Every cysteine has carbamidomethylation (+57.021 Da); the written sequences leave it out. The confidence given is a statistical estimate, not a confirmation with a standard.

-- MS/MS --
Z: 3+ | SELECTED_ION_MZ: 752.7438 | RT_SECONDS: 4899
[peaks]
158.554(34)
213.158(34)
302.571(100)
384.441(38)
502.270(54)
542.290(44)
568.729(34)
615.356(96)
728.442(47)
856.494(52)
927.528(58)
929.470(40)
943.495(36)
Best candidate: VDSLKAESVATEVAQLLVNNR (0.90)
PTMs: none
Chemical formula: C96H166N28O34
Precursor mass error: -1.1 ppm
Explained intensity: 64%
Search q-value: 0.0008
Protein match: Uncharacterized protein (ASPBRDRAFT_341015, A0A1L9U753)
Residues: 2234-2254
Order not fixed by the main ion series: V1-V9, A10-V13, V18-R21
Fragment annotation: 615.356 y5, 927.528 y8, 502.270 y4, 856.494 y7, 728.442 y6, 542.290 b11-18^2, 929.470 b9, 213.158 int. LV

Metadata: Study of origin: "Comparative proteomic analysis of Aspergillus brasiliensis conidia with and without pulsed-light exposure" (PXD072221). The sample is from Aspergillus brasiliensis CBS 101740. The sample: strain: CBS 101740; material: conidia; treatment: untreated control; dose: 0 J/cm2. The peptides result from digestion with trypsin. Data were collected on Q Exactive HF.